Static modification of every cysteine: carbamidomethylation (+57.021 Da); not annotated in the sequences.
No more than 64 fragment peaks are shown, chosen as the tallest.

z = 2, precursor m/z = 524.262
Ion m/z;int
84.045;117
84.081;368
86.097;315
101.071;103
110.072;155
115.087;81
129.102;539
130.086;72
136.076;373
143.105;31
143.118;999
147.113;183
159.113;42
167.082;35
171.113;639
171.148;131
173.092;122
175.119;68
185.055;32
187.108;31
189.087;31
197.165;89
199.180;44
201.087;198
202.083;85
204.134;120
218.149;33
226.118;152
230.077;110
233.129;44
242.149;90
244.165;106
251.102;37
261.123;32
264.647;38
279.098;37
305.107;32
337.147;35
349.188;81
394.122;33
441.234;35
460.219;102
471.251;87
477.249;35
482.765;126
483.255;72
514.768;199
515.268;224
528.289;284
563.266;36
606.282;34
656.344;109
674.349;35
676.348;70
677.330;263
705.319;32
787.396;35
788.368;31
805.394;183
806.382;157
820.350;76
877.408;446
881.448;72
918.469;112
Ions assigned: 147.113 -> y1 +K; 218.149 -> y2 +A; 349.188 -> y3 +M; 477.249 -> y4 +Q; 606.282 -> y5 +E; 677.330 -> y6 +A; 806.382 -> y7 +E; 877.408 -> y8 +A; 171.113 -> b2 +AV; 242.149 -> b3 +A; 129.102 -> y1-H2O; 130.086 -> y1-NH3; 460.219 -> y4-NH3; 788.368 -> y7-H2O; 143.118 -> a2; 84.045 -> imm. E-H2O; 84.081 -> imm. K-NH3; 101.071 -> imm. Q
What it could be:
1. AVAEAEQMAK | confident, 99%
Modified residues: none; Intensity explained: 49%; Backbone bonds with an ion: 8 of 9; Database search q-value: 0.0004; Species: Psylliodes chrysocephalus; Observed mass: 1046.509 Da; Stretches of unproven order: A1-V2

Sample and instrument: Sample source (organism): Psylliodes chrysocephalus. Sample details: material: whole body, adult females (pool of 4). The proteins underwent trypsin digestion. Mass spectrometer: Q Exactive. Fragmentation method: HCD.